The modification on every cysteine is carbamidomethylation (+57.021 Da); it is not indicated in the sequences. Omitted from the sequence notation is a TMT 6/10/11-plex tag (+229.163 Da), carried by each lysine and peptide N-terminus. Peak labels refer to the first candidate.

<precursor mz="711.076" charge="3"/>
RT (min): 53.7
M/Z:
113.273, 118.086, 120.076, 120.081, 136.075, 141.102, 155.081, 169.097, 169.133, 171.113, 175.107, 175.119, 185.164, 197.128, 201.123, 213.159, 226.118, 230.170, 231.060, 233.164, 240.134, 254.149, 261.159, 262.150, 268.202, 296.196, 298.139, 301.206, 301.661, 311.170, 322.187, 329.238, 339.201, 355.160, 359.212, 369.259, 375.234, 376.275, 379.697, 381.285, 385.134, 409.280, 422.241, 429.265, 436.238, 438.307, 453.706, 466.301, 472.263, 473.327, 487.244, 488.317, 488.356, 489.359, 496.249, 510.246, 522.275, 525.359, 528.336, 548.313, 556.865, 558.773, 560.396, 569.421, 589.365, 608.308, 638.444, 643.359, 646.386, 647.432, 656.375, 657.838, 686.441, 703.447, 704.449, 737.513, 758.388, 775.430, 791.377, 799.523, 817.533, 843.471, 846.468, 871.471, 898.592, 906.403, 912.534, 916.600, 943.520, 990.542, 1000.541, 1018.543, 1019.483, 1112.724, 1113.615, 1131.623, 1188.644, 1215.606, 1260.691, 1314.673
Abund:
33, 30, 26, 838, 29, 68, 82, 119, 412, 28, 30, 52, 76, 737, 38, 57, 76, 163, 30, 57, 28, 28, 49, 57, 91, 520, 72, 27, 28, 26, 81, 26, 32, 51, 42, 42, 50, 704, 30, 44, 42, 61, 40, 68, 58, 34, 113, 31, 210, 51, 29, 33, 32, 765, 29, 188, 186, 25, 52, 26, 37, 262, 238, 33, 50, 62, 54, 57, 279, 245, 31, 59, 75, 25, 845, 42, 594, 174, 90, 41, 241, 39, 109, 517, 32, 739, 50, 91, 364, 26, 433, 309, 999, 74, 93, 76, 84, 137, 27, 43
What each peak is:
136.075,imm(Y)
230.170,whole tag
296.196,int. PVV
359.212,b1
376.275,y1
385.134,int. PGDD
409.280,int. IPVV
466.301,int. PVVLG
489.359,y2
522.275,b2
556.865,y9(2+)
560.396,y3
647.432,y4
686.441,y5-H2O
704.449,y5
791.377,b5
799.523,y6-H2O
817.533,y6
898.592,y7-H2O
906.403,b6
916.600,y7
1019.483,b7
1112.724,y9
1215.606,b9
1314.673,b10
Top hit: EYPGDDIPVVLGSALK (prob. 0.99)
Chemical formula: C92[13C]8H161N19[15N]2O29
Explained intensity: 44%
Cleavages seen: 12 of 15
Source protein: Elongation factor Tu (tuf, A0ABX6NCX7)
Position in protein: 162-177
Observed mass: 2130.206 Da
Residues the ladder does not order: P3-D5, P8-V9

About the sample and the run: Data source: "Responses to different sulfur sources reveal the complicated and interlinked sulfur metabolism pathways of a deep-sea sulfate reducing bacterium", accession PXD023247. The sample was obtained from Oceanidesulfovibrio marinus. enzyme=trypsin. Instrument used: Q Exactive Plus. Fragmentation used: HCD.